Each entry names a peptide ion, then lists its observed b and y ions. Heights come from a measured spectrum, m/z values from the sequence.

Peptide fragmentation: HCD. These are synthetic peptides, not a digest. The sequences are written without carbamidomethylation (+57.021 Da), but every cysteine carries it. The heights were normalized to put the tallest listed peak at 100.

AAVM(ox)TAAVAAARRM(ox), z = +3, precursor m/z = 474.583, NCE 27
(590.7999,100) y11 2+
(517.2822,62) y10 2+
(640.3341,47) y12 2+
(143.0815,20) b2
(466.7584,14) y9 2+
(242.1499,10) b3
(675.8527,8) y13 2+
(431.2398,6) y8 2+
(389.1853,4) b4

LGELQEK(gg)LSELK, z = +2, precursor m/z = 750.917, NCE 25
(1088.5946,100) y8
(960.5360,90) y7
(694.3750,83) y11 2+
(300.1554,81) b3
(601.3430,60) y9 2+
(476.2715,59) y4
(831.4935,50) y6
(260.1969,44) y2
(413.2395,39) b4
(589.3555,39) y5
(665.8643,33) y10 2+
(1025.5626,33) b8
(147.1128,32) y1
(1201.6787,31) y9
(912.4785,24) b7
(1241.6372,24) b10
(541.2980,22) b5
(1354.7213,20) b11
(389.2395,18) y3
(171.1128,15) b2
(670.3406,14) b6
(1112.5946,12) b9
(544.8010,9) y8 2+
(621.3223,6) b10 2+
(1330.7213,5) y10
(1387.7427,5) y11
(677.8643,3) b11 2+

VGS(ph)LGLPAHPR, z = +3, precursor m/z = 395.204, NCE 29
(577.3205,100) y5
(289.1639,34) y5 2+
(272.1717,19) y2
(747.4260,18) y7
(480.2677,12) y4
(409.2306,11) y3
(157.0972,5) b2
(175.1190,5) y1
(205.1190,4) y3 2+
(690.4045,4) y6
(324.0955,2) b3
(345.7059,2) y6 2+
(374.2166,2) y7 2+

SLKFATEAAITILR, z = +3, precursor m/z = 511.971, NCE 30
(502.3347,100) y4
(615.4188,46) y5
(919.4883,38) b9
(686.4559,29) y6
(777.4141,28) b7
(848.4512,27) b8
(401.2871,24) y3
(757.4930,17) y7
(175.1190,10) y1
(288.2030,10) y2
(547.3239,9) b5
(424.7292,8) b8 2+
(648.3715,7) b6
(308.2130,6) y5 2+
(886.5356,4) y8
(389.2107,3) b7 2+
(476.2867,3) b4
(1032.5724,3) b10
(201.1234,2) b2
(251.6710,2) y4 2+
(329.2183,2) b3
(567.3137,2) b11 2+
(324.6894,1) b6 2+

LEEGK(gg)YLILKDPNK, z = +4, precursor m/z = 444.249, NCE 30
(358.2085,100) y3
(714.4145,42) y6
(243.1339,32) b2
(601.3304,26) y5
(473.2354,18) y4
(827.4985,18) y7
(552.3266,16) y9 2+
(414.2529,14) y7 2+
(147.1128,13) y1
(357.7109,11) y6 2+
(261.1557,10) y2
(673.3956,7) y10 2+
(701.9062,7) y11 2+
(372.1765,6) b3
(449.2661,6) y10 3+
(470.7949,6) y8 2+
(834.3992,5) b6
(474.2453,4) b7 2+
(505.2802,4) b12 3+
(940.5826,4) y8
(1103.6459,4) y9
(301.1689,3) y5 2+
(757.4167,3) b12 2+
(947.4833,3) b7
(429.1980,2) b4

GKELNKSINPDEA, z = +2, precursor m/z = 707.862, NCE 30
(431.1772,100) y4
(984.5472,61) b9
(663.3384,55) b12 2+
(186.1237,42) b2
(598.8171,39) b11 2+
(1229.6008,23) y11
(315.1663,19) b3
(987.4742,19) y9
(545.2202,16) y5
(670.3882,16) b6
(870.5043,16) b8
(1100.5582,16) y10
(1196.6270,13) b11
(219.0975,10) y2
(428.2504,10) b4
(492.7773,10) b9 2+
(542.2933,10) b5
(615.3041,10) y11 2+
(437.2193,6) y8 2+

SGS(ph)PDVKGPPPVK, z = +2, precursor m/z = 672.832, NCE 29
(517.3057,100) y10 2+
(594.3610,29) y6
(722.4559,22) y7
(1033.6040,20) y10
(147.1128,17) y1
(821.5244,13) y8
(537.3395,9) y5
(343.2340,8) y3
(312.0591,7) b3
(524.1389,7) b5
(440.2867,6) y4
(600.8049,6) y11 2+
(411.2658,4) y8 2+
(246.1812,3) y2
(808.3237,3) b8
(905.3765,3) b9
(936.5513,3) y9
(1198.5504,3) b12

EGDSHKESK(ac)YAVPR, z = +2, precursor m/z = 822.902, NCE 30
(991.5208,100) y8
(272.1717,81) y2
(1119.6157,76) y9
(862.4781,54) y7
(672.3569,53) y11 2+
(526.1892,35) b5
(628.8409,35) y10 2+
(654.2842,32) b6
(371.2401,22) y3
(442.2773,20) y4
(758.3812,20) y13 2+
(605.3406,18) y5
(783.3268,17) b7
(175.1190,15) y1
(775.4461,14) y6
(1373.6332,13) b12
(729.8704,6) y12 2+
(1274.5648,6) b11
(560.3115,5) y9 2+
(1040.4644,5) b9